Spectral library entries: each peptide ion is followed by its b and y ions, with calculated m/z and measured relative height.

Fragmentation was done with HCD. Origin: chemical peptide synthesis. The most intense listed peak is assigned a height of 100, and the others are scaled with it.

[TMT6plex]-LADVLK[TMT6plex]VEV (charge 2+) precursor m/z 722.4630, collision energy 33
343.254|34 (b1)
414.291|14 (b2)
529.318|69 (b3)
549.868|51 (b6^2)
599.402|58 (b7^2)
628.387|16 (b4)
663.924|100 (b8^2)
703.455|16 (y4)
741.471|15 (b5)
816.539|16 (y5)
915.608|40 (y6)
1030.635|14 (y7)
1101.672|31 (y8)

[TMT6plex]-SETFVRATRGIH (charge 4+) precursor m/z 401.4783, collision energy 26
156.077|63 (y1)
317.202|13 (b1)
326.182|4 (y3)
327.688|5 (y6^2)
352.874|6 (y9^3)
386.556|100 (y10^3)
405.738|2 (y7^2)
426.577|10 (b9^3)
445.584|31 (b10^3)
446.245|62 (b2)
455.272|17 (y8^2)
475.269|2 (b6^2)
483.279|53 (b11^3)
528.807|17 (y9^2)
547.292|19 (b3)
579.331|12 (y10^2)
643.852|7 (y11^2)
654.368|1 (y6)
694.361|4 (b4)
793.429|1 (b5)

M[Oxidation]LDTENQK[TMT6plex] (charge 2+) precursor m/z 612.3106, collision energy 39
261.127|60 (b2)
376.154|27 (b3)
376.276|77 (y1)
477.201|11 (b4)
504.334|47 (y2)
618.377|100 (y3)
747.420|54 (y4)
848.468|53 (y5)
963.494|61 (y6)

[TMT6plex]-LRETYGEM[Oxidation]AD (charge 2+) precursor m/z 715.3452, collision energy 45
134.045|28 (y1)
205.082|28 (y2)
343.254|20 (b1)
352.117|3 (y3)
446.758|10 (b5^2)
475.269|45 (b6^2)
499.355|9 (b2)
539.790|100 (b7^2)
613.308|1 (b8^2)
628.398|6 (b3)
729.446|4 (b4)
892.509|5 (b5)
949.530|15 (b6)
1078.573|23 (b7)

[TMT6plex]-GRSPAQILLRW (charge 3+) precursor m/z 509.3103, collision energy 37
205.097|13 (y1)
222.150|26 (b2^2)
265.666|14 (b3^2)
287.192|4 (b1)
349.711|10 (b5^2)
361.198|10 (y2)
413.740|48 (b6^2)
470.282|72 (b7^2)
474.282|23 (y3)
526.824|100 (b8^2)
583.366|55 (b9^2)
587.366|62 (y4)
698.415|9 (b5)
700.450|49 (y5)
826.473|11 (b6)
828.509|42 (y6)
899.546|20 (y7)
939.557|9 (b7)
996.599|38 (y8)
1052.641|4 (b8)
1083.631|14 (y9)

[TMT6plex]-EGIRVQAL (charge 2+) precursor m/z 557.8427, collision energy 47
132.102|47 (y1)
203.139|16 (y2)
343.213|43 (b4^2)
359.213|43 (b1)
392.748|7 (b5^2)
416.234|100 (b2)
456.777|12 (b6^2)
529.318|79 (b3)
586.367|9 (y5)
685.419|5 (b4)
756.473|41 (y7)
784.488|7 (b5)

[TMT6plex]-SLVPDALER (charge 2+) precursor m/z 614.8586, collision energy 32
175.119|44 (y1)
304.162|2 (y2)
317.202|15 (b1)
400.219|3 (y7^2)
417.246|1 (y3)
430.286|27 (b2)
488.283|100 (y4)
529.355|63 (b3)
603.310|1 (y5)
700.362|30 (y6)
741.434|77 (b5)
799.431|10 (y7)
812.472|26 (b6)
912.515|12 (y8)
925.556|12 (b7)
1054.598|18 (b8)

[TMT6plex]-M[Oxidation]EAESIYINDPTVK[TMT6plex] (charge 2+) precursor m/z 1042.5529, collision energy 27
376.276|25 (y1)
377.206|3 (b1)
475.344|5 (y2)
506.248|5 (b2)
576.392|1 (y3)
577.285|3 (b3)
673.445|100 (y4)
706.328|7 (b4)
788.472|5 (y5)
793.360|5 (b5)
902.514|8 (y6)
906.444|9 (b6)
1015.599|5 (y7)
1069.507|5 (b7)
1178.662|6 (y8)
1182.591|3 (b8)
1291.746|1 (y9)
1378.778|2 (y10)
1411.661|10 (b10)

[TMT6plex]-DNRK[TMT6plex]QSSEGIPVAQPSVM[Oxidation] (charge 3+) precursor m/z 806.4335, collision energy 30
166.053|43 (y1)
265.122|37 (y2)
345.197|10 (b1)
352.154|5 (y3)
449.206|82 (y4)
577.265|1 (y5)
615.341|5 (b3)
637.865|1 (b7^2)
702.386|14 (b8^2)
730.897|41 (b9^2)
787.439|89 (b10^2)
835.965|21 (b11^2)
844.423|3 (y8)
885.499|51 (b12^2)
921.018|72 (b13^2)
985.047|100 (b14^2)
1077.089|8 (b16^2)
1126.624|3 (b17^2)
1460.786|1 (b9)
1573.870|5 (b10)

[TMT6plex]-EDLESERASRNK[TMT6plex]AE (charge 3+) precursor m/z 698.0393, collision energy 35
148.060|4 (y1)
359.213|18 (b1)
474.240|82 (b2)
502.788|9 (y7^2)
544.775|12 (b7^2)
580.839|52 (y8^2)
587.324|9 (b3)
645.360|14 (y9^2)
688.876|100 (y10^2)
690.398|16 (y4)
701.860|14 (b10^2)
716.366|45 (b4)
809.939|93 (y12^2)
867.453|23 (y13^2)
932.441|25 (b6)
1004.569|11 (y7)